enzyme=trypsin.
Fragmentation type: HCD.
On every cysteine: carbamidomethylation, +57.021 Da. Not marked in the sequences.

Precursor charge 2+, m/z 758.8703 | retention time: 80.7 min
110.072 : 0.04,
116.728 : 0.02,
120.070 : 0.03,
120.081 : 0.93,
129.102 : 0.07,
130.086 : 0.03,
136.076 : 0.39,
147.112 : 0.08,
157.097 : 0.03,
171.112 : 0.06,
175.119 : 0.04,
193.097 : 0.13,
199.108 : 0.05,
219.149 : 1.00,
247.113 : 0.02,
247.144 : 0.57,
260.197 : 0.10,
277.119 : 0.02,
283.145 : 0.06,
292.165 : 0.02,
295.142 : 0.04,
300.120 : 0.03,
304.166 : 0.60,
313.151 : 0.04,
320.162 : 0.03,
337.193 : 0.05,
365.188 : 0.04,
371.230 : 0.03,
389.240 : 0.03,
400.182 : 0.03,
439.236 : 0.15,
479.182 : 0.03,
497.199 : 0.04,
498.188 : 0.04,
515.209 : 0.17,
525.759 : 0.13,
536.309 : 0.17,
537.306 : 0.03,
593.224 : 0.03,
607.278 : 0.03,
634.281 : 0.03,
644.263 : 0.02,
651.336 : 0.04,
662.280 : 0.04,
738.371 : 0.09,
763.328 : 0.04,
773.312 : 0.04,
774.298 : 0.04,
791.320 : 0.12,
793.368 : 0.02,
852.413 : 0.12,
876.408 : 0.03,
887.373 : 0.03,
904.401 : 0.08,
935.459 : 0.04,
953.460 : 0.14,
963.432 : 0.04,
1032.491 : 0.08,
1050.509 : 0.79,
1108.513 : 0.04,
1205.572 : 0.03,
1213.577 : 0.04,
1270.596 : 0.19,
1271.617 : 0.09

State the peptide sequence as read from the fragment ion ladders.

The precursor is at m/z 758.8703, its charge is 2+, and its neutral mass is 1515.726 Da.

Take water plus a proton (19.018) as the start and read the y series from the C-terminus:
y1 147.112: +128.094 = K
y2 260.197: +113.085 = L/I
y3 389.240: +129.043 = E
y4 536.309: +147.069 = F
y5 651.336: +115.027 = D
y6 738.371: +87.035 = S
y7 852.413: +114.042 = N
y8 953.460: +101.047 = T
y9 1050.509: +97.049 = P
y10 1213.577: +163.068 = Y
y11 1270.596: +57.019 = G
Gap from the last y ion to MH+: 246.14 = possibly F + V (order not shown)

b series, read from the N-terminus, starting from a proton (1.007):
b2 247.144: +246.137 = possibly F + V (order not shown)
b3 304.166: +57.022 = G

These singly charged ions give only part of the sequence: [246.137 Da]GYPTNSDFELK. L stands for leucine or isoleucine, which have the same mass.

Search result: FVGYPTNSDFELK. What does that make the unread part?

FV weighs 246.137, for the gap of 246.137.
The peptide's calculated mass is 1515.725 Da.

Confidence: 0.99
Annotation: a2 at 219.149; Imm-F at 120.081; y9 at 1050.509; b3 at 304.166; b2 at 247.144; Imm-Y at 136.076; y11 at 1270.596; y4 at 536.309; int PTNSD at 515.209; y8 at 953.460; y9^2 at 525.759; y7 at 852.413; y2 at 260.197; y6 at 738.371; y1 at 147.112; y9-H2O at 1032.491; y1-H2O at 129.102; int PT-CO at 171.112; int PT at 199.108; int PTNSDF at 662.280; int PTN-H2O at 295.142; y10 at 1213.577; y5 at 651.336; int PTN at 313.151; b9-H2O at 963.432; y3 at 389.240; y3-H2O at 371.230; int PTNS at 400.182; int VG at 157.097; int VGY at 320.162; y1-NH3 at 130.086; int FE at 277.119